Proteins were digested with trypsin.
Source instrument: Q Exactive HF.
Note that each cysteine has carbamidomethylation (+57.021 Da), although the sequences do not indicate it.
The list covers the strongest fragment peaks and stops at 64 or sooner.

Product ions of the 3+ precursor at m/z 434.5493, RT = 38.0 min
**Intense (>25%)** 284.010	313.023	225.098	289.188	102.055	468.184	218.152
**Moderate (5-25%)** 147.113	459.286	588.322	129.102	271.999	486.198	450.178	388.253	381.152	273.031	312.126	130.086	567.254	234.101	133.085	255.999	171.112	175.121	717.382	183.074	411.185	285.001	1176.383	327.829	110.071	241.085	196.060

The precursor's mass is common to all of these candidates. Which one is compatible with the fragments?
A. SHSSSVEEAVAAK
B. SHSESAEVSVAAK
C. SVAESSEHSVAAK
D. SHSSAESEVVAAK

A
A count of matched b and y ions gives 9 for A, 6 for B, 4 for C and 6 for D.

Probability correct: 99%
Fragment ions: {"b2": 225.098, "y3": 289.188, "imm. E": 102.055, "b5-H2O": 468.184, "y2": 218.152, "y1": 147.113, "y5": 459.286, "y1-H2O": 129.102, "b5": 486.198, "y4": 388.253, "b4-H2O": 381.152, "b3": 312.126, "y1-NH3": 130.086, "b6-H2O": 567.254, "AV internal": 171.112, "y7": 717.382, "imm. H": 110.071}